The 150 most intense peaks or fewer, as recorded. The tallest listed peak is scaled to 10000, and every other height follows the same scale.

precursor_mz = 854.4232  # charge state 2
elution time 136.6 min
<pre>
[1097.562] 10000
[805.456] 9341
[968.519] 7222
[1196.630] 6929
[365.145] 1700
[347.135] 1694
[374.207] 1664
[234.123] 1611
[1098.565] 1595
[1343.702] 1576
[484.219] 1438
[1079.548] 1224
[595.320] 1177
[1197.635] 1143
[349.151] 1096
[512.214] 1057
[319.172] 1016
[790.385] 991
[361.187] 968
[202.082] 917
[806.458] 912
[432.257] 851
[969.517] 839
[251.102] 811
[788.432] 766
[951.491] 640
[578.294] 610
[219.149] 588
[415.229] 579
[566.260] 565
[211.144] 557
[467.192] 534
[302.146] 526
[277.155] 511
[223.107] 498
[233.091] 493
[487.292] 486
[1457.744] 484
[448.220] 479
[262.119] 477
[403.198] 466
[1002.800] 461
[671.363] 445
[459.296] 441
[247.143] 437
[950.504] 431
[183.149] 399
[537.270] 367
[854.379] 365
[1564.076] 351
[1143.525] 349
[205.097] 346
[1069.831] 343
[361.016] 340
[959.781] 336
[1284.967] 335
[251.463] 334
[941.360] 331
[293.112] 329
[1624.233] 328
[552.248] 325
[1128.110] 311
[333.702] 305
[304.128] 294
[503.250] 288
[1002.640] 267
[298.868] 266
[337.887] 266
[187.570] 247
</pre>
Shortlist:
  YSNFVEYPIYIGSR - 99%
Modified residues: none; Molecular formula: C81H114N18O23; Precursor error: +0.8 ppm; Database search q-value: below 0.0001; From protein: Chaperone protein HtpG (htpG, Q8KE61); Species: Chlorobaculum tepidum
Ion assignments: internal-PI-CO 183.149 | internal-SN 202.082 | internal-PI 211.144 | internal-FV-CO 219.149 | a2 223.107 | b2-H2O 233.091 | internal-NF-CO 234.123 | internal-FV 247.143 | b2 251.102 | internal-NF 262.119 | internal-IY 277.155 | internal-EY 293.112 | y3-NH3 302.146 | y3 319.172 | b3-H2O 347.135 | internal-SNF 349.151 | internal-NFV 361.187 | b3 365.145 | internal-YPI 374.207 | y4-NH3 415.229 | y4 432.257 | internal-SNFV 448.220 | a4 484.219 | internal-PIYI 487.292 | internal-EYPI 503.250 | b4 512.214 | internal-YPIY 537.270 | y5-NH3 578.294 | y5 595.320 | y7-NH3 788.432 | y7 805.456 | y7 M+1 806.458 | y8-H2O 950.504 | y8-NH3 951.491 | y8 968.519 | y8 M+1 969.517 | y9-H2O 1079.548 | y9 1097.562 | y9 M+1 1098.565 | y10 1196.630 | y10 M+1 1197.635 | y11 1343.702 | y12 1457.744

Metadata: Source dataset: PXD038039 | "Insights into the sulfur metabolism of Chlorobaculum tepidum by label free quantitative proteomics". The sample was prepared from Chlorobaculum tepidum TLS. Experimental condition: material: whole cell lysate; time: 40 hours post incubation. The sample was digested using trypsin. Peptide fragmentation: HCD.